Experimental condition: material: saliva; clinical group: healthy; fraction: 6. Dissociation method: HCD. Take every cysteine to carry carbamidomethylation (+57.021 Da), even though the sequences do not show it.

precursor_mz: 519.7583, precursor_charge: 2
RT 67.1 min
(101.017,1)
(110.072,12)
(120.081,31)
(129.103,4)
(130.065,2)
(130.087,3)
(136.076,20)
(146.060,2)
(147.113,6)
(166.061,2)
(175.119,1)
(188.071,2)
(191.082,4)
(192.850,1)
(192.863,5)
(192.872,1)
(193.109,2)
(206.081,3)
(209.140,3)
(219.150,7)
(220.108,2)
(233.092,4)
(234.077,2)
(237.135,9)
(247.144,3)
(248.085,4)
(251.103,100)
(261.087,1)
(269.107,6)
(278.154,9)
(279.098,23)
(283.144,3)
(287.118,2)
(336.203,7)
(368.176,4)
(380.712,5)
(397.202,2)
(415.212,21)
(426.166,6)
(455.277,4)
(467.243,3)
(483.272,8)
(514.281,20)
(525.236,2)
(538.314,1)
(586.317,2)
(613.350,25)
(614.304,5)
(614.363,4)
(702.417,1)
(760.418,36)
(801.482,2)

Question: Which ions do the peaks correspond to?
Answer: imm(H) = 110.072, imm(F) = 120.081, y1-H2O = 129.103, y1-NH3 = 130.087, imm(Y) = 136.076, y1 = 147.113, int. VH-CO = 209.140, int. FV-CO = 219.150, int. VH = 237.135, int. FV = 247.144, a2 = 251.103, b2-H2O = 261.087, int. HM = 269.107, y2 = 278.154, b2 = 279.098, int. VVH = 336.203, int. VHM = 368.176, y6 2+ = 380.712, y3-H2O = 397.202, y3 = 415.212, b3 = 426.166, int. VVHM = 467.243, int. FVVH = 483.272, y4 = 514.281, b4 = 525.236, y5 = 613.350, y6 = 760.418

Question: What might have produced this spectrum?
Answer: DYFVVHMK
Probability correct: 0.99

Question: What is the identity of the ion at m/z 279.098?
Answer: Assignment for m/z 279.098: b2, i.e. the first 2 residues (DY), charge 1+.

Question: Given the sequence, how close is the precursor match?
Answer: Referenced to the computed m/z of 519.7575, the error is +1.5 ppm.

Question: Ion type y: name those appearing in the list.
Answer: y1, y2, y3, y4, y5 and y6.

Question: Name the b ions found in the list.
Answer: b2, b3 and b4.